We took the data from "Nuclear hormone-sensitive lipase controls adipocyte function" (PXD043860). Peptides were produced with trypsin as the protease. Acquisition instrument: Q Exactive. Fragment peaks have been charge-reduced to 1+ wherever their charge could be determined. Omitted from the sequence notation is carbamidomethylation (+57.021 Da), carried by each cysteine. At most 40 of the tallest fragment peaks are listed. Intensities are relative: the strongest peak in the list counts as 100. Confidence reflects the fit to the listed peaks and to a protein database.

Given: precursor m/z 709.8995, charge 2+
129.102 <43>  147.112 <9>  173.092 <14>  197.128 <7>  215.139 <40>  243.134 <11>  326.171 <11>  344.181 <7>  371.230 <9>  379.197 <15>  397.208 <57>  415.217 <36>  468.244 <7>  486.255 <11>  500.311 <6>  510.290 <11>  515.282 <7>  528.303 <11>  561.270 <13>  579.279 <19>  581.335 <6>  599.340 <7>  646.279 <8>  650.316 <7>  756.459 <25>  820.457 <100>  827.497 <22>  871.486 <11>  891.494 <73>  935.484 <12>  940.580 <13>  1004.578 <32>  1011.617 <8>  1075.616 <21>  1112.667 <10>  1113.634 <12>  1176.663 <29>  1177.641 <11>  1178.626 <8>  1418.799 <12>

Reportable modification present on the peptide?
Yes. Present: oxidation on M10.

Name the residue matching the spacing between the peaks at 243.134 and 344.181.
The separation is 101.047, consistent with threonine (T) at residue mass 101.048.

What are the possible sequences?
EITALAPSTM[Oxidation]KIK [confident, 99%]

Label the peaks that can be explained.
129.102 y1-H2O+, 147.112 y1+, 173.092 int. TA, 215.139 a2+, 243.134 b2+, 326.171 b3-H2O+, 344.181 b3+, 397.208 b4-H2O+, 415.217 b4+, 510.290 b5-H2O+, 528.303 b5+, 561.270 int. PSTM[Oxidation]K, 599.340 b6+, 756.459 y7-CH4SO+, 820.457 y7+, 827.497 y8-CH4SO+, 891.494 y8+, 940.580 y9-CH4SO+, 1004.578 y9+, 1011.617 y10-CH4SO+, 1075.616 y10+, 1112.667 y11-CH4SO+, 1176.663 y11+

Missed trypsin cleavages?
No cut occurred after K11, so the count is 1.

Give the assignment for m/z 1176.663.
m/z 1176.663 is due to y11+, that is, the last 11 residues (TALAPSTMKIK), charge 1+.

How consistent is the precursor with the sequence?
Expected m/z 709.8998; deviation -0.4 ppm.